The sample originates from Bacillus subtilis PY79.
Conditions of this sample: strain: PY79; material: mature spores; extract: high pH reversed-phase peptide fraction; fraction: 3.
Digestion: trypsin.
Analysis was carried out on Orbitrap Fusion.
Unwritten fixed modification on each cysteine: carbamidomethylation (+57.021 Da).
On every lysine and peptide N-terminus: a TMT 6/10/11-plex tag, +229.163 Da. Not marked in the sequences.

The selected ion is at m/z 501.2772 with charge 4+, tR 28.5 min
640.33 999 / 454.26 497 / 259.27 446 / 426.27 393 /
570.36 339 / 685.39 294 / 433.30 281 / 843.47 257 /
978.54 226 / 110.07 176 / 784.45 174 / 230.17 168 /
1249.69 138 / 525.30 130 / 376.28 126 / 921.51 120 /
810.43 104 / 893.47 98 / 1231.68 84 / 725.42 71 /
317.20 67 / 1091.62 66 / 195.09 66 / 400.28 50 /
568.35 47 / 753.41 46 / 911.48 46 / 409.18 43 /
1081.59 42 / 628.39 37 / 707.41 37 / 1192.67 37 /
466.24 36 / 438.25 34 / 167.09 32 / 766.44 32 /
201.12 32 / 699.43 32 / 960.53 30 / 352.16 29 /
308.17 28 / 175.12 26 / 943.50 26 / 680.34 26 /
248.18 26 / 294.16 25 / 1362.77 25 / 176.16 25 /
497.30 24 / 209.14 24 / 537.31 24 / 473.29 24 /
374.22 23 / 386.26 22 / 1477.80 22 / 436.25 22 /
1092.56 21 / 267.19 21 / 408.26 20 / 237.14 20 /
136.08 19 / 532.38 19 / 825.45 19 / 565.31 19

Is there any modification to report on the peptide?
Reportable modification: yes; deamidation on N4.

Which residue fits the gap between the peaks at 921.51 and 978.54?
A residue mass of 57.02, that of glycine (G), matches the observed gap of 57.03.

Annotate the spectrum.
y1 +K	376.28
y2 +G	433.30
y3 +H	570.36
y4 +D	685.39
y5 +V	784.45
y6 +H	921.51
y7 +G	978.54
y8 +I	1091.62
y9 +T	1192.67
y10 +G	1249.69
y11 +I	1362.77
y12 +N[Deamidated]	1477.80
b1 +S	317.20
b2 +H	454.26
b3 +A	525.30
b4 +N[Deamidated]	640.33
b5 +I	753.41
b6 +G	810.43
b7 +T	911.48
b9 +IG	1081.59
y5-H2O	766.44
y7-H2O	960.53
y10-H2O	1231.68
b2-H2O	436.25
b7-H2O	893.47
a2	426.27
a3	497.30
a5	725.42
internal GH-CO	167.09
internal GH	195.09
internal HV-CO	209.14
internal HV	237.14
internal GHV	294.16
internal IGH	308.17
internal HVD	352.16
internal GHVD	409.18
immonium H	110.07
intact tag	230.17

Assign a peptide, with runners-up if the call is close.
SHAN[Deamidated]IGTIGHVDHGK
Reliability: 99%
Other candidates: none

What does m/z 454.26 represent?
m/z 454.26: b2, the first 2 residues (SH), charge 1+.

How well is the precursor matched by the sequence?
Theoretical m/z 501.2772; mass error 0.0 ppm.

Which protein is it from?
Elongation factor Tu (tuf, P33166), residues 11 to 25.